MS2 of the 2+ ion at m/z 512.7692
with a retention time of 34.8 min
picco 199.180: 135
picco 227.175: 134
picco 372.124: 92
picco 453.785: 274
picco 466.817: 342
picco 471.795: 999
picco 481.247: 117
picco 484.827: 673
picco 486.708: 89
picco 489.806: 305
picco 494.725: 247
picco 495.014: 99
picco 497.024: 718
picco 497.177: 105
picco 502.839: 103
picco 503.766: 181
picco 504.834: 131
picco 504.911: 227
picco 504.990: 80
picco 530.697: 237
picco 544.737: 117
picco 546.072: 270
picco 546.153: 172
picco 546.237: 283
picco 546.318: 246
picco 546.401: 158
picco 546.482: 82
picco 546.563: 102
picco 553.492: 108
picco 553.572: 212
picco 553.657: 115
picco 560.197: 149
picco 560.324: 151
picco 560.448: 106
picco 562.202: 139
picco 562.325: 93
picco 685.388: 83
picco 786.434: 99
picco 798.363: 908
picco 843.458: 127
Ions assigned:
mz,ion
798.363,y7
227.175,b2 +IL
685.388,b6
786.434,b7 +T
843.458,b8 +G
199.180,a2
503.766,parent-H2O²⁺
First choice: ILNKSETGY 0.99
Calculated monoisotopic mass: 1023.5237 Da | Backbone bonds with an ion: 4 of 8 | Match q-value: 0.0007 | Protein's organism: Homo sapiens | Residues the ladder does not order: N3-E6

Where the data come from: Sample from Homo sapiens. The sample: material: kidney tumor tissue; clinical group: clear cell renal cell carcinoma. Peptides analyzed as is, no protease digest. MS/MS on LTQ Orbitrap, fragmentation by CID.